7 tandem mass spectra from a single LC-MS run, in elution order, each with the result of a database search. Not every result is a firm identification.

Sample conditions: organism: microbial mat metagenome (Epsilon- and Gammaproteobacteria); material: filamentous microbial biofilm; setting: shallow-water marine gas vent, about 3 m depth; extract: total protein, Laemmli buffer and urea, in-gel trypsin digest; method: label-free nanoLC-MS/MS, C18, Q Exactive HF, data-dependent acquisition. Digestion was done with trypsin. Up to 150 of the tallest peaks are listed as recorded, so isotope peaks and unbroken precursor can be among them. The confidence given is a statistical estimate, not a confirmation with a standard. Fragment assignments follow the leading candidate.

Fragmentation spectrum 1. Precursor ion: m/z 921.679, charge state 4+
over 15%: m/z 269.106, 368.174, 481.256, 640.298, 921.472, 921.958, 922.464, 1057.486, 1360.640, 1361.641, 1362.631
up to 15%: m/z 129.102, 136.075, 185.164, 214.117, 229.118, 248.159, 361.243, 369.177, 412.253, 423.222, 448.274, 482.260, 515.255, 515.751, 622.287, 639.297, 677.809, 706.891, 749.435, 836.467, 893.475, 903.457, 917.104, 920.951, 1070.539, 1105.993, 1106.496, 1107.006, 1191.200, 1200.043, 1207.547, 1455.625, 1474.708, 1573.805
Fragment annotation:
mz,ion
129.102,y1-H2O
136.075,immonium Y
229.118,b2
248.159,y2
361.243,y3
448.274,y4
677.809,b13-H2O++
749.435,y7
836.467,y8
1057.486,b10
1070.539,y10
1105.993,y20++
1106.496,y20++ 13C
1107.006,y20++ 13C2
Proposed peptide: IDGSEQRDGVLDSVTDQDSKDSTYSM[Oxidation]SSTLSLTK picked at isotope +2
Reliability: strong
Other contenders: n/a
Modifications: oxidation on M26; Molecular formula: C149H245N41O65S; Measured neutral mass: 3682.687 Da (M+2 peak)

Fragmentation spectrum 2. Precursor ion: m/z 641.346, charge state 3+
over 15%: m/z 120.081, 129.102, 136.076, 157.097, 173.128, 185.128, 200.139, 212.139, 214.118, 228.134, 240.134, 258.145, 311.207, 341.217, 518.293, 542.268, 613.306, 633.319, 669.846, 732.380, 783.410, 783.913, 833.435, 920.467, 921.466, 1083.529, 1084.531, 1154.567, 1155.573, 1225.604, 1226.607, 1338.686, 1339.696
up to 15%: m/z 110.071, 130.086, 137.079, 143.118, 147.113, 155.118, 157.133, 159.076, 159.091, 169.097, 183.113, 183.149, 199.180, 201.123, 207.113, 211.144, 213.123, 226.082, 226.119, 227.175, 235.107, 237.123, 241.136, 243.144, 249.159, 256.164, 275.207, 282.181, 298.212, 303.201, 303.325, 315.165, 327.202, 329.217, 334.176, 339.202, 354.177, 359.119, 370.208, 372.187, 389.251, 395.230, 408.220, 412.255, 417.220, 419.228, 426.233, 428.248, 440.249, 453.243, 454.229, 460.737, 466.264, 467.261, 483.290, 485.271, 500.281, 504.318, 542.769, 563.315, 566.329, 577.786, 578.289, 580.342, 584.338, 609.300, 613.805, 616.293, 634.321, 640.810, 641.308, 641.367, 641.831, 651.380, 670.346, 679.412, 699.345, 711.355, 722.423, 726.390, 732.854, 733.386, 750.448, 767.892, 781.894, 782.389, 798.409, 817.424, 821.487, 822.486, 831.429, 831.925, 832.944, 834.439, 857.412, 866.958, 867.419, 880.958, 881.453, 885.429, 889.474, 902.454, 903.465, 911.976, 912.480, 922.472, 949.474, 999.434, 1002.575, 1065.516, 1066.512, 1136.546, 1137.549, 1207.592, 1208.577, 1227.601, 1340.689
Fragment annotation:
mz,ion
129.102,y1-H2O
130.086,y1-NH3
147.113,y1
173.128,a2
183.113,b2-H2O
201.123,b2
214.118,GGV internal
228.134,GVA internal
240.134,b3-H2O
241.136,b3-H2O 13C
258.145,b3
315.165,b4
327.202,GVAV internal
341.217,VIQ internal
412.255,AVIQ internal
467.261,b6-H2O
485.271,b6
566.329,b7-H2O
584.338,b7
613.306,y11++
613.805,y11++ 13C
669.846,y12++
670.346,y12++ 13C
679.412,b8-H2O
832.944,y16++
1207.592,y11-H2O
1208.577,y11-NH3
1225.604,y11
1226.607,y11 13C
1227.601,y11 13C2
1338.686,y12
1339.696,y12 13C
1340.689,y12 13C2
Proposed peptide: LSGGVAVIQVGAQTETELK with a sodium ion in place of a proton (+21.982 Da) (unlocalised)
Reliability: weak
Other contenders: n/a
Measured neutral mass: 1921.016 Da

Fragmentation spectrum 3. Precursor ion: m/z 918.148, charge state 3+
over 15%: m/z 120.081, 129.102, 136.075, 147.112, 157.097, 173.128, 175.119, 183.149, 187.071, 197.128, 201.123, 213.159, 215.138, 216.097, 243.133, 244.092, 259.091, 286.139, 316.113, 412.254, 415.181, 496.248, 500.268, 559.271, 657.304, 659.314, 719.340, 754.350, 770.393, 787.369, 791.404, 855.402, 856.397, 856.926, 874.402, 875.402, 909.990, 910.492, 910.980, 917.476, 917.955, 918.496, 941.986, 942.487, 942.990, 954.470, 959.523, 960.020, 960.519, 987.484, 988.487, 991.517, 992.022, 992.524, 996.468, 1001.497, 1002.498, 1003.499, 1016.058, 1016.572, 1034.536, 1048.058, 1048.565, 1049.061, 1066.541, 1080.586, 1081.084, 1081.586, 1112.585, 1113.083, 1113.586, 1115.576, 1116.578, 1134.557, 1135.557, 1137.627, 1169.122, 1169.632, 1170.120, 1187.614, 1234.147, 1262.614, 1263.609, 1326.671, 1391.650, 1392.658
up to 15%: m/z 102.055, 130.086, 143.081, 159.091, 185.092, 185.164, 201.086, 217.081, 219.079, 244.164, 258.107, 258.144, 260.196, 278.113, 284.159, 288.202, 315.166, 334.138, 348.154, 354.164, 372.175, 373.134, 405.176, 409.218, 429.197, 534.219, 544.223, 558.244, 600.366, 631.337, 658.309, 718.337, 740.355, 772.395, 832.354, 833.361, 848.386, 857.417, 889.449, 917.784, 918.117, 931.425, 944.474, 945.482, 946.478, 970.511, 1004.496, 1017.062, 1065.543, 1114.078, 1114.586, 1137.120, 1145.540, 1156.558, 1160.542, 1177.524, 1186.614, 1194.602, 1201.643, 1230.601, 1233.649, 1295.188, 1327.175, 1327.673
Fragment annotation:
mz,ion
102.055,immonium E
120.081,immonium F
129.102,a2
157.097,b2
175.119,y1
258.144,a3
286.139,b3
316.113,GEE internal
354.164,EEI-H2O internal
372.175,EEI internal
415.181,b4
429.197,GEEI internal
657.304,b6
658.309,b6 13C
754.350,y6
770.393,b7
791.404,y7-CH4SO
855.402,y7
856.926,y15++
909.990,y17-CH4SO++
910.492,y17-CH4SO++ 13C
941.986,y17++
942.487,y17++ 13C
942.990,y17++ 13C2
954.470,y8
959.523,y18-CH4SO++
960.020,y18-CH4SO++ 13C
960.519,y18-CH4SO++ 13C2
991.517,y18++
992.022,y18++ 13C
992.524,y18++ 13C2
1016.058,y19-CH4SO++
1048.058,y19++
1048.565,y19++ 13C
1049.061,y19++ 13C2
1080.586,y20-CH4SO++
1081.084,y20-CH4SO++ 13C
1081.586,y20-CH4SO++ 13C2
1112.585,y20++
1113.083,y20++ 13C
1113.586,y20++ 13C2
1114.078,y20++ 13C3
1137.120,y21-CH4SO++
1137.627,y21-CH4SO++ 13C
1156.558,y10
1169.122,y21++
1169.632,y21++ 13C
1201.643,y22-CH4SO++
1233.649,y22++
1234.147,y22++ 13C
1326.671,y24++
1327.175,y24++ 13C
1327.673,y24++ 13C2
Proposed peptide: VGEEIEIVGIRPTTTTTVTGVEM[Oxidation]FR picked at isotope +1
Reliability: very strong
Other contenders: n/a
Modifications: oxidation on M23; Molecular formula: C119H199N31O41S; Measured neutral mass: 2751.422 Da (M+1 peak)

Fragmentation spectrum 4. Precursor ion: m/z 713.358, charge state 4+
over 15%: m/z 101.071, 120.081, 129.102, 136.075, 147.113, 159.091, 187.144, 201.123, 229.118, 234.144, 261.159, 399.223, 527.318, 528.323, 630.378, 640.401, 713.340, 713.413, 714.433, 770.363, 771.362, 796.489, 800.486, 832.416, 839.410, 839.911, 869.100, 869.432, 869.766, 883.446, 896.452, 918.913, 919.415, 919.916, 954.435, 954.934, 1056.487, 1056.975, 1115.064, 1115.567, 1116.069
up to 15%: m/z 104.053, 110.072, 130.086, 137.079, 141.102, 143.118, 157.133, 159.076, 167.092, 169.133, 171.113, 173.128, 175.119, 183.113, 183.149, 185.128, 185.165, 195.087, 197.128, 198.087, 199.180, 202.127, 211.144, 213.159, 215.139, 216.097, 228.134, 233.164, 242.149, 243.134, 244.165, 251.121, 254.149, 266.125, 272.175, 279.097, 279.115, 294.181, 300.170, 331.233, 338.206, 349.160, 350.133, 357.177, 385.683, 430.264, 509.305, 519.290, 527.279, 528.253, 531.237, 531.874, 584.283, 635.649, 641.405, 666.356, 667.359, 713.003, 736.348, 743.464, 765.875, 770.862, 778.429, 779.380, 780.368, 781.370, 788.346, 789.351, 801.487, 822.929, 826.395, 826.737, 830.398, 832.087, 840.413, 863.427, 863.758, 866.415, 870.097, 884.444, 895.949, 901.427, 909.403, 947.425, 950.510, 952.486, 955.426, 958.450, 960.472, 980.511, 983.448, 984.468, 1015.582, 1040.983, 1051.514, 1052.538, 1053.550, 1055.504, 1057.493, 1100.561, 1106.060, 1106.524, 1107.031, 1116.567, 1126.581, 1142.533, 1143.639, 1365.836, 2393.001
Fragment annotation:
mz,ion
101.071,immonium Q
110.072,immonium H
120.081,immonium F
129.102,y1-H2O
130.086,y1-NH3
136.075,immonium Y
137.079,immonium Y 13C
147.113,y1
167.092,GH-CO internal
169.133,PV-CO internal
183.149,IP-CO internal
185.165,VI-CO internal
195.087,GH internal
197.128,PV internal
201.123,a2
202.127,a2 13C
211.144,IP internal
213.159,VI internal
228.134,NI internal
229.118,b2
233.164,IF-CO internal
234.144,y2
242.149,LQ internal
261.159,IF internal
266.125,AGH internal
294.181,PPV internal
349.160,HPN internal
357.177,b3
430.264,y4
509.305,y5-H2O
527.318,y5
528.323,y5 13C
584.283,y11++
640.401,y6
641.405,y6 13C
765.875,y14++
796.489,y8
830.398,y15-H2O++
832.087,y23+++
839.410,y15++
839.911,y15++ 13C
840.413,y15++ 13C2
895.949,y16++
918.913,b16++
919.415,b16++ 13C
919.916,b16++ 13C2
947.425,b9
952.486,y17++
954.435,b17++
954.934,b17++ 13C
1106.060,y20-H2O++
1115.064,y20++
1115.567,y20++ 13C
1116.069,y20++ 13C2
1116.567,y20++ 13C3
Proposed peptide: DLQAGHPNNIIFLSYDAFGVIPPVSK + a calcium ion in place of two protons (+37.947 Da) (site open)
Reliability: strong
Other contenders: n/a
Measured neutral mass: 2849.403 Da

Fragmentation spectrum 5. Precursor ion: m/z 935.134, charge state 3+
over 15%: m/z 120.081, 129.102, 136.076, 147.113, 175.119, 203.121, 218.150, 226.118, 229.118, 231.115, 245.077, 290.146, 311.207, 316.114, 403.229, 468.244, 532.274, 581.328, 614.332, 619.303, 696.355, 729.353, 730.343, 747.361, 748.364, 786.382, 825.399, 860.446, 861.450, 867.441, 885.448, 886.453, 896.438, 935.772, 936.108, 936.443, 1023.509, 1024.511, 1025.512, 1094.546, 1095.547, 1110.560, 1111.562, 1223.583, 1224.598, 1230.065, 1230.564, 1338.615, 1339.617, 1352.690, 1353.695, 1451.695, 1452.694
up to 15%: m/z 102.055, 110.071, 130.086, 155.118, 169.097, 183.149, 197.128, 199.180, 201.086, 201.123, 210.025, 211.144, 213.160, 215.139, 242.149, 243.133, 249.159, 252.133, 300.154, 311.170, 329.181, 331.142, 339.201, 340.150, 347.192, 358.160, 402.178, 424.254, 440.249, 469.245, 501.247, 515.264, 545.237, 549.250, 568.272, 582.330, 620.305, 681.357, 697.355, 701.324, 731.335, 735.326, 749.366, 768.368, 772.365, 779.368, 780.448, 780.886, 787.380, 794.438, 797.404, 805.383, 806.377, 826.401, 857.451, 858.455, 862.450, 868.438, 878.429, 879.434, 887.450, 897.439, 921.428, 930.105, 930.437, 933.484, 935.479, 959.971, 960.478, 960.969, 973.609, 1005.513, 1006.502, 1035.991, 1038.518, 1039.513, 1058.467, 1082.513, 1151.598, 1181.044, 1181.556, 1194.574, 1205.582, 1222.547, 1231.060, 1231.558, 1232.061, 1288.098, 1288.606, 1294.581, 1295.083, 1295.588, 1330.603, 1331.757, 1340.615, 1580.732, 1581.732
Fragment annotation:
mz,ion
102.055,immonium E
120.081,immonium F
175.119,y1
226.118,PAG internal
242.149,b3
290.146,y2
311.170,IQS-H2O internal
329.181,IQS internal
331.142,LGC[Carbamidomethyl] internal
339.201,PAGL internal
340.150,IDE-H2O internal
358.160,IDE internal
402.178,b4
403.229,y3
440.249,PAGLT internal
515.264,b5
532.274,y4
614.332,b6
619.303,y5
620.305,y5 13C
729.353,b7
747.361,y6
748.364,y6 13C
749.366,y6 13C2
768.368,b8-H2O
786.382,b8
787.380,b8 13C
857.451,a9
858.455,a9 13C
860.446,y7
861.450,y7 13C
862.450,y7 13C2
867.441,b9-H2O
868.438,b9-H2O 13C
885.448,b9
886.453,b9 13C
887.450,b9 13C2
959.971,y17++
960.478,y17++ 13C
1110.560,b12
1111.562,b12 13C
1580.732,y13
1581.732,y13 13C
Proposed peptide: ALGC[Carbamidomethyl]IVDGVPAGLTIDEDFIQSELN[Deamidated]R
Reliability: very strong
Other contenders: n/a
Modifications: carbamidomethylation on C4 and deamidation on N25; Molecular formula: C121H195N31O43S; Measured neutral mass: 2802.380 Da

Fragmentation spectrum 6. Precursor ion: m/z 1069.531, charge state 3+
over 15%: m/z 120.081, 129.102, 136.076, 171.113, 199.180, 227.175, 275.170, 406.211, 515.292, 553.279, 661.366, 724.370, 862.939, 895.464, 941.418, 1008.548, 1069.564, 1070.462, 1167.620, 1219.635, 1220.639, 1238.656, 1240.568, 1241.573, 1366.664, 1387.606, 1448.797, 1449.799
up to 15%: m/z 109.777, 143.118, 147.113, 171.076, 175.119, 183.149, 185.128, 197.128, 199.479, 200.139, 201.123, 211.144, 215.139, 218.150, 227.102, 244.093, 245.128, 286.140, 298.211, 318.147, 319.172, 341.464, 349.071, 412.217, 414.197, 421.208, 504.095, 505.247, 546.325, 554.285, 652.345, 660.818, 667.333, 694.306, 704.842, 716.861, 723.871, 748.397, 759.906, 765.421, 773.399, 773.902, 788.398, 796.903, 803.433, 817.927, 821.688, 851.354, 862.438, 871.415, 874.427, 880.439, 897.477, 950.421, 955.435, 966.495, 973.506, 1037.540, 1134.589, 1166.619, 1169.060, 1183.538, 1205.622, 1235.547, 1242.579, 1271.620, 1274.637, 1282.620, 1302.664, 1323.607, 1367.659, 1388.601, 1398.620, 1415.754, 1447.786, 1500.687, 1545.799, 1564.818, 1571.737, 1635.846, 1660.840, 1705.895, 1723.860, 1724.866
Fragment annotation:
mz,ion
120.081,immonium F
129.102,y1-H2O
147.113,y1
199.180,a2
200.139,y2-H2O
201.123,y2-NH3
218.150,y2
227.175,b2
275.170,y3
298.211,b3
318.147,LM[Oxidation]G internal
406.211,y4
553.279,y5
554.285,y5 13C
652.345,y6
694.306,y12++
723.871,b16-H2O++
724.370,b16-H2O++ 13C
773.399,b17-H2O++
773.902,b17-NH3++
817.927,b18++
871.415,y16++
941.418,y8
1134.589,b12
1183.538,y10
1205.622,b13
1240.568,y11
1241.573,y11 13C
1242.579,y11 13C2
1274.637,b14-H2O
1323.607,y12-CH4SO
1387.606,y12
1388.601,y12 13C
1500.687,y13
1545.799,b17-H2O
1571.737,y14
1705.895,b19
Proposed peptide: IIAETGAGQHGVASATVAALM[Oxidation]GLEC[Carbamidomethyl]EVFMGAK picked at isotope +1
Reliability: very strong
Other contenders: n/a
Modifications: oxidation on M21 and carbamidomethylation on C25; Molecular formula: C137H225N37O45S3; Measured neutral mass: 3205.571 Da (M+1 peak)

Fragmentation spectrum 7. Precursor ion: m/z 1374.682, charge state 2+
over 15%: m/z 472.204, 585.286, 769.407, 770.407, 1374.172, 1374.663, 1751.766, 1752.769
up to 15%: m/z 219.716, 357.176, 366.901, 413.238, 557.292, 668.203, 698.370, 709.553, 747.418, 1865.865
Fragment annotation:
mz,ion
357.176,b3
413.238,DIIA internal
472.204,b4
557.292,a5
585.286,b5
698.370,b6
769.407,b7
770.407,b7 13C
1751.766,y15
1752.769,y15 13C
Proposed peptide: DLQDIIAILGMDELSEEDKNTVER picked at isotope +2
Reliability: strong
Other contenders: n/a
Modifications: none; Molecular formula: C115H192N30O45S; Measured neutral mass: 2747.349 Da (M+2 peak)